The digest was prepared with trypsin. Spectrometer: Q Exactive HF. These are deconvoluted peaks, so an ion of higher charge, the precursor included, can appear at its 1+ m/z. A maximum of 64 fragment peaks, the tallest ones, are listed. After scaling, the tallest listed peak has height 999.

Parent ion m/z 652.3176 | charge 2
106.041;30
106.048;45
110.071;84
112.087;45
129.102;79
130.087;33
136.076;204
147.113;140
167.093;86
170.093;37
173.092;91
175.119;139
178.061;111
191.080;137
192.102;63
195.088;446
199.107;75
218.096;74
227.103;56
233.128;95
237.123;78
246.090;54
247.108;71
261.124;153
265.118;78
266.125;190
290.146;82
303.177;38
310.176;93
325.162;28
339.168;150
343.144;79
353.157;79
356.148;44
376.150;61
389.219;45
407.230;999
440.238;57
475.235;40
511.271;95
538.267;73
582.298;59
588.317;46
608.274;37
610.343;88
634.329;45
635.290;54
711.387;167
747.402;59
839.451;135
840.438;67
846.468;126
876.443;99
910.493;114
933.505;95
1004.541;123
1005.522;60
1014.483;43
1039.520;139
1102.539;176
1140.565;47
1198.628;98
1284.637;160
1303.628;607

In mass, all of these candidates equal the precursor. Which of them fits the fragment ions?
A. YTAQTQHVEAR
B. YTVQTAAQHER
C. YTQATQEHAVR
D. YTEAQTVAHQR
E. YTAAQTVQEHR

D
Number of matched b and y ions: 5 for A, 4 for B, 5 for C, 11 for D and 4 for E.

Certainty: fairly confident
What each peak is: 175.119 -> y1, 303.177 -> y2, 440.238 -> y3, 511.271 -> y4, 610.343 -> y5, 711.387 -> y6, 839.451 -> y7, 910.493 -> y8, 1039.520 -> y9, 1140.565 -> y10, 265.118 -> b2, 247.108 -> b2-H2O, 376.150 -> b3-H2O, 237.123 -> a2, 110.071 -> immonium H, 112.087 -> immonium R-NH3, 136.076 -> immonium Y